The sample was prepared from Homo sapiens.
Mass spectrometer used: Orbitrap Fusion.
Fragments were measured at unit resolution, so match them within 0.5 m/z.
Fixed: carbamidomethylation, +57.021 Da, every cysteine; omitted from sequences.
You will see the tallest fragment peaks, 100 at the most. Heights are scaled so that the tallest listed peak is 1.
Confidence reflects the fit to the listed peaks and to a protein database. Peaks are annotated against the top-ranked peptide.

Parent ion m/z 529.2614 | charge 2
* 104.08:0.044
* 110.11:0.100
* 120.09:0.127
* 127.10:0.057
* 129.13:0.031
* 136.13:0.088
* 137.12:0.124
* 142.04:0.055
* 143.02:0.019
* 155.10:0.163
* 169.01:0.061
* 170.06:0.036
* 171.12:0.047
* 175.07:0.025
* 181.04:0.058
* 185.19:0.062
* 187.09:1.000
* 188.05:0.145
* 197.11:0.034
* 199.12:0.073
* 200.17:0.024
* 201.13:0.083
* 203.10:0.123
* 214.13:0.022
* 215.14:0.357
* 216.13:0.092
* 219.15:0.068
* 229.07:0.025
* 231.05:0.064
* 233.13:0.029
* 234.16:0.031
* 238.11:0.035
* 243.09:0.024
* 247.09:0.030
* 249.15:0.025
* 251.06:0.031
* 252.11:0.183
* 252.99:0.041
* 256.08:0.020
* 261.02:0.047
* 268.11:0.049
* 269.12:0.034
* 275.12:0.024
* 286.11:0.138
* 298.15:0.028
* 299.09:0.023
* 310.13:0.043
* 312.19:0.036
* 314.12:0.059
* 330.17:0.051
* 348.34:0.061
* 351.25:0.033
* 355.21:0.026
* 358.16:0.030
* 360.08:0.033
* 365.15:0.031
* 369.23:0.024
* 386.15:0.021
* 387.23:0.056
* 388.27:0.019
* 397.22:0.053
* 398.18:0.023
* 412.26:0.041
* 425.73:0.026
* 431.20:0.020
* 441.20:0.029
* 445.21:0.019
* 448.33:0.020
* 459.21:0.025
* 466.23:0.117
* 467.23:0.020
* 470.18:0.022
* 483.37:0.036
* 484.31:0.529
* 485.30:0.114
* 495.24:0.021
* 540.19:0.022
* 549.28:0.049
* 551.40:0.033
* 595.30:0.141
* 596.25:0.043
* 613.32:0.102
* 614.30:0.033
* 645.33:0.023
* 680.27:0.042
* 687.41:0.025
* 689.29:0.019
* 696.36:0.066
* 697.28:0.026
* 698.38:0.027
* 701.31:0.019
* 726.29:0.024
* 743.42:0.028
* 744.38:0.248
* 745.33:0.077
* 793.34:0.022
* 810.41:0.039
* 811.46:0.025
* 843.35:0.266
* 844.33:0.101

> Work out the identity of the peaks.
155.10 is y1 +K(+8.01), 387.23 is y3 +TM, 484.31 is y4 +P, 613.32 is y5 +E, 744.38 is y6 +M, 843.35 is y7 +V, 215.14 is b2 +DV, 314.12 is b3 +V, 445.21 is b4 +M, 137.12 is y1-H2O, 369.23 is y3-H2O, 466.23 is y4-H2O, 595.30 is y5-H2O, 197.11 is b2-H2O, 187.09 is a2, 286.11 is y2 or a3, 104.08 is imm M, 388.27 is y3 M+1, 485.30 is y4 M+1, 614.30 is y5 M+1, 745.33 is y6 M+1, 844.33 is y7 M+1

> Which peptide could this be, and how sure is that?
DVVMEPTMK(+8.01)
Conf.: 99%
Runners-up: n/a